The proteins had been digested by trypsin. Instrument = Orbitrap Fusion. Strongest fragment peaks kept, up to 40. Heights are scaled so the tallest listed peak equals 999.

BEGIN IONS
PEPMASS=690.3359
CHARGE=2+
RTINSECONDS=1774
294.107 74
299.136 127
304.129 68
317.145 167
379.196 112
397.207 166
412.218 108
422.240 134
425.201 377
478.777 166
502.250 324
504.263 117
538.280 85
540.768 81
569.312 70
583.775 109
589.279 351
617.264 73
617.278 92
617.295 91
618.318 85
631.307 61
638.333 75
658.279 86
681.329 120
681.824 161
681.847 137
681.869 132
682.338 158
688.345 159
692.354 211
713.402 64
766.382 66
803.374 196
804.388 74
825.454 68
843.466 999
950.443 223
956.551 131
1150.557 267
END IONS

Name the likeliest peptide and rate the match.
TQSLFDVSPEEK
ID confidence: 99%

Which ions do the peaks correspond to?
299.136 is b(3)-H2O+ | 317.145 is b(3)+ | 412.218 is b(4)-H2O+ | 502.250 is y(4)+ | 589.279 is y(5)+ | 681.329 is parent-H2O++ | 681.824 is parent-NH3++ | 688.345 is y(6)+ | 803.374 is y(7)+ | 950.443 is y(8)+ | 1150.557 is y(10)+